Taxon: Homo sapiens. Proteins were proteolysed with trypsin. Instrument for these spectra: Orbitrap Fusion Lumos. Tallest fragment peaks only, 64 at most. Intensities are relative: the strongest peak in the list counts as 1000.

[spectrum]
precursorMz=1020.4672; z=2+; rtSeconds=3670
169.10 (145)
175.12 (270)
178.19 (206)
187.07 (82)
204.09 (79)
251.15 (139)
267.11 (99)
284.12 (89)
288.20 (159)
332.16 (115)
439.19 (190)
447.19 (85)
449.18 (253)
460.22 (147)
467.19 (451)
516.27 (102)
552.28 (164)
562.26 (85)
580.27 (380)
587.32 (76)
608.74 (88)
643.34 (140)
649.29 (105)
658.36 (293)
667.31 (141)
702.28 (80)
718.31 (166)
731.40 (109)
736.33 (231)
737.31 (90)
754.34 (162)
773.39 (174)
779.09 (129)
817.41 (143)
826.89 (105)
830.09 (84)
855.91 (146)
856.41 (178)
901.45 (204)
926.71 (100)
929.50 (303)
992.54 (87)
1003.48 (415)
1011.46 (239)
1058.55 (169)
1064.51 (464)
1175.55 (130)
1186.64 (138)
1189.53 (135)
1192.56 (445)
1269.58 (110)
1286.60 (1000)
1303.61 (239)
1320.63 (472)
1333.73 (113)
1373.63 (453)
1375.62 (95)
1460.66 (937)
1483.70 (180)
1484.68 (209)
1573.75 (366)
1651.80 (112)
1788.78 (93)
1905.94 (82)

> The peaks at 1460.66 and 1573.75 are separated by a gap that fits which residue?
For a gap of 113.09, the match is leucine or isoleucine (L/I), with residue mass 113.08.

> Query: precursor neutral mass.
2038.920 Da, where the mass equals 2 times (m/z − 1.00728).

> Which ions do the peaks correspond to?
175.12,y1
187.07,int. GE
251.15,int. HL
267.11,int. EH
288.20,y2
439.19,a4
449.18,b4-18
467.19,b4
552.28,a5
562.26,b5-18
580.27,b5
643.34,y5
649.29,b6-18
667.31,b6
736.33,b7-18
754.34,b7
817.41,y7
855.91,y15^2+
856.41,y15^2+ M+1
1003.48,y9
1011.46,prec-18^2+
1269.58,y11-17
1286.60,y11
1373.63,y12
1460.66,y13
1573.75,y14

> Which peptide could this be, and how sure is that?
1) EAEHLSSPWGESSPEELR, probability 99%